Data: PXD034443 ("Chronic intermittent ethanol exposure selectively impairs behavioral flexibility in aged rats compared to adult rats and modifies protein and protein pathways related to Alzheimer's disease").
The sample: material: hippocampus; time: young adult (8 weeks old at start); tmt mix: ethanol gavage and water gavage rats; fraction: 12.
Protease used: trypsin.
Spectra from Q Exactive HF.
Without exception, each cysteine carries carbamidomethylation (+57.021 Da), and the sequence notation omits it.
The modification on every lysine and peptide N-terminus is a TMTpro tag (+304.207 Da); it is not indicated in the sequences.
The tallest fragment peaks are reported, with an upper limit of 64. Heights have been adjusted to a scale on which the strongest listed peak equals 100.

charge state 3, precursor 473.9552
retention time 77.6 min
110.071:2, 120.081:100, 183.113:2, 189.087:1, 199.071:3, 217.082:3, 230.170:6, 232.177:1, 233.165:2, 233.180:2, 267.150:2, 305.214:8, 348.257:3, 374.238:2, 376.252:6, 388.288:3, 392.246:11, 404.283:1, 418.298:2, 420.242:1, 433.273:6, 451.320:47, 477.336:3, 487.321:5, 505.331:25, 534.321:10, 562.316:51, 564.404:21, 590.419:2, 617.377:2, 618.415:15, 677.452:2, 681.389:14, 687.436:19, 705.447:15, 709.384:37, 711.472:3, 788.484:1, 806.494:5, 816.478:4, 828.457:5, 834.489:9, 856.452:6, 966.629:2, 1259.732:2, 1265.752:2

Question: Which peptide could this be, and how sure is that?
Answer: AGEFFLK (confidence 99%)

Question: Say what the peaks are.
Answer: 120.08 immonium F | 562.32 b3 | 451.32 y1 | 709.38 b4 | 564.40 y2 | 681.39 a4 | 534.32 a3 | 305.21 tag ion | 433.27 b2 | 376.25 b1 | 856.45 b5 | 828.46 a5 | 711.47 y3 | 348.26 a1

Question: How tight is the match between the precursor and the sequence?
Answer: Calculated m/z: 473.9546; error: +1.3 ppm.

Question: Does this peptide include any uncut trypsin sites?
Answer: No, none.

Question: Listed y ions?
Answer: y1, y2 and y3.